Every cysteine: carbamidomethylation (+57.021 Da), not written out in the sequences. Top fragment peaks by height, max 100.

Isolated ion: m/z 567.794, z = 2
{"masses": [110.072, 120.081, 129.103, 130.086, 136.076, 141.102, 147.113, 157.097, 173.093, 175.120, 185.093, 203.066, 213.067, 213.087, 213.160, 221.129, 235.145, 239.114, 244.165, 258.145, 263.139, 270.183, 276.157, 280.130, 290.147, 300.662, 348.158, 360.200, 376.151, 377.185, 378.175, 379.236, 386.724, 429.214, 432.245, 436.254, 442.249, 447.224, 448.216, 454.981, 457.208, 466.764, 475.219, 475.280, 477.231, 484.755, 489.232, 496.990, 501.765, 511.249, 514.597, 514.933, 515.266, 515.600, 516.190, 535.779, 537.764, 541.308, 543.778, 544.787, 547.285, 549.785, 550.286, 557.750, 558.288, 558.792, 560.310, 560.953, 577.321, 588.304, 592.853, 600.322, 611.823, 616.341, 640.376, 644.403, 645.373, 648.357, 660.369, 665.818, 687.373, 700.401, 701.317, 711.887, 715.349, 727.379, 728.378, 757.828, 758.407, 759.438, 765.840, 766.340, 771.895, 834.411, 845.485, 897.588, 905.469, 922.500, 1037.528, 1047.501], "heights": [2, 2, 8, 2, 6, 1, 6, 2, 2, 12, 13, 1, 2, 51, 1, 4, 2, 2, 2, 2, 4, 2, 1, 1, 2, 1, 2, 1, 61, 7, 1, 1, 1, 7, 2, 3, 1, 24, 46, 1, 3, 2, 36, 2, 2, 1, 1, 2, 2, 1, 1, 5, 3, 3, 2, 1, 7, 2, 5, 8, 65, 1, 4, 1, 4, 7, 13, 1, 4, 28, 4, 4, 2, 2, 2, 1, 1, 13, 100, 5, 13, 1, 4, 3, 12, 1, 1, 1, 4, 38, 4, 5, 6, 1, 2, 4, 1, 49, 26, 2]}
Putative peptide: PDYVLVASDR (confident, 99%)
Elemental formula: C50H79N13O17 | Intensity explained: 74% | Protein match: Proteasome subunit beta type-2 (PSMB2, P49721) | Location: 10-19 | Organism: Homo sapiens | Order not fixed by the main ion series: none
What each peak is: 175.12 = y1; 290.15 = y2; 448.22 = y4; 547.29 = y5; 660.37 = y6; 759.44 = y7; 922.50 = y8; 1037.53 = y9; 213.09 = b2; 376.15 = b3; 475.22 = b4; 588.30 = b5; 687.37 = b6; 758.41 = b7; 905.47 = y8-NH3; 457.21 = b4-H2O; 185.09 = a2; 348.16 = a3; 447.22 = a4; 560.31 = a5; 558.79 = parent-H2O^2+; 203.07 = int. SD; 213.16 = int. VL; 235.15 = int. YV-CO; 258.15 = int. VAS; 263.14 = int. YV; 136.08 = immonium Y

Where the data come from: The sample is from Homo sapiens. Fragmentation = HCD.